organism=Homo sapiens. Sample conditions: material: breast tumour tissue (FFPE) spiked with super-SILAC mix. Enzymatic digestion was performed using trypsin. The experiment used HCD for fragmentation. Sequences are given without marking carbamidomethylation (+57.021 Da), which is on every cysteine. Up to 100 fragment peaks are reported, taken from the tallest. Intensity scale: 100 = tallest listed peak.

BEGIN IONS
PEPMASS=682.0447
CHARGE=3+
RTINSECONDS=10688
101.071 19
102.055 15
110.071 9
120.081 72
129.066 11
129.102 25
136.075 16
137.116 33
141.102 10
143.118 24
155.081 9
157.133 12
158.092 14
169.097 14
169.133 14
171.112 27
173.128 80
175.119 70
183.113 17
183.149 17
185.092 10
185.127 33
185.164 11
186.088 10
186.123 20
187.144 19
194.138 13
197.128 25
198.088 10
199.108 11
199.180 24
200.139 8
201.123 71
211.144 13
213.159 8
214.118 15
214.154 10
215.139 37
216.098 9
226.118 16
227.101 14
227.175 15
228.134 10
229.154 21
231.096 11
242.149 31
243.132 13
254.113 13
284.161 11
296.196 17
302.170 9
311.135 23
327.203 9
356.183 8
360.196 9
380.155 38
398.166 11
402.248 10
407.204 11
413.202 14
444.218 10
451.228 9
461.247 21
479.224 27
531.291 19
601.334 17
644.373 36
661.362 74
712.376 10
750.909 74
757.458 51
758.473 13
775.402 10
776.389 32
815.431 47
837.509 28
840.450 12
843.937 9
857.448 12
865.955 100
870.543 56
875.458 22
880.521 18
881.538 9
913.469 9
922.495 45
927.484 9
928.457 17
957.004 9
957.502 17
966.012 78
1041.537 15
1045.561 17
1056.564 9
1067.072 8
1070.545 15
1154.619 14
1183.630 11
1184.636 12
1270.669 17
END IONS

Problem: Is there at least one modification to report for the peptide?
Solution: No, none to report.

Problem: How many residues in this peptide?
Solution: 19 amino acid residues.

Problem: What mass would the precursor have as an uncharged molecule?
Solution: Applying (m/z − 1.00728) × 3 yields 2043.112 Da.

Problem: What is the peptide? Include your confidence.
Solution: ISITEGIERGIVDSITGQR
Chance of being right: 90%

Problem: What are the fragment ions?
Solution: 101.071 (immonium Q) | 102.055 (immonium E) | 158.092 (y1-17) | 173.128 (a2) | 175.119 (y1) | 183.113 (b2-18) | 201.123 (b2) | 284.161 (int SIT-18) | 296.196 (b3-18) | 302.170 (int SIT) | 360.196 (y3) | 444.218 (y4-17) | 461.247 (y4) | 601.334 (y11^2) | 661.362 (y6) | 750.909 (y14^2) | 776.389 (y7) | 815.431 (y15^2) | 857.448 (y8-18) | 865.955 (y16^2) | 875.458 (y8) | 922.495 (y17^2) | 957.004 (y18-18^2) | 957.502 (y18-17^2) | 966.012 (y18^2) | 1045.561 (y10) | 1056.564 (b10) | 1184.636 (y11-17)

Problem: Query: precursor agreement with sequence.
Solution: m/z calculated: 682.0393. Resulting error: +7.9 ppm.

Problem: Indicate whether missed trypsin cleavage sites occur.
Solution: 1, C-terminal to R9.